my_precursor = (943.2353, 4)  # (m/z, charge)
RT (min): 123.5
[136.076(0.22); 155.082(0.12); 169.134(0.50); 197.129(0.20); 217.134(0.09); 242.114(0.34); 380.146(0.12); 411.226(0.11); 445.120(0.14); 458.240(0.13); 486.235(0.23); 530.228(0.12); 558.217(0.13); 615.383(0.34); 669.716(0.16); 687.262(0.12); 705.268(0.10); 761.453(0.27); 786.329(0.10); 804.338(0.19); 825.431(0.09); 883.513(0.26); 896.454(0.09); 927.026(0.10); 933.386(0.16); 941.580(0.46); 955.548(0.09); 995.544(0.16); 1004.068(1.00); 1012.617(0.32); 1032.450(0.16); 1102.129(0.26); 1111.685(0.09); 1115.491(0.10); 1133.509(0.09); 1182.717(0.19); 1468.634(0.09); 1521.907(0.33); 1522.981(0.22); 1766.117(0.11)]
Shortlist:
- EEGPYEVEVTYDGVPVPGSPFPLEAVAPTKPSK(cam)VK, probability 60%
- EEGPYEVEVTYDGVPVPGSPFPLEAVAPTKPSKVK(cam), probability 10%
- other, probability 30%
Localization is not certain.
Peak annotations (best match): 1004.07 -> y19++, 169.13 -> internal VP-CO, 941.58 -> y8, 242.11 -> internal PGS, 615.38 -> y5, 1521.91 -> y14, 1012.62 -> y9, 761.45 -> y14++, 883.51 -> y16++, 1102.13 -> y21++, 486.24 -> internal PGSPF, 136.08 -> Imm-Y, 197.13 -> internal VP, 1182.72 -> y11, 804.34 -> b7, 669.72 -> y19+++, 1032.45 -> b9, 995.54 -> y19-NH3++, 933.39 -> b8, 558.22 -> b5-H2O, 155.08 -> internal GP, 687.26 -> b6-H2O, 380.15 -> internal TYD, 411.23 -> internal PLEA, 705.27 -> b6, 1115.49 -> b10-H2O, 786.33 -> b7-H2O, 927.03 -> y17++, 1111.69 -> y10, 1133.51 -> b10, 955.55 -> y18++

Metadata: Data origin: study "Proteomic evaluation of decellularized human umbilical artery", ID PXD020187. Taxonomy: Homo sapiens. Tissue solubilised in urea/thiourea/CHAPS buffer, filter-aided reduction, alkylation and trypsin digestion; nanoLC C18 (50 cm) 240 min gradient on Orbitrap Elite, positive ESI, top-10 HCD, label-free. The peptides come from proteins digested with trypsin. The technique used to fragment the peptides was HCD.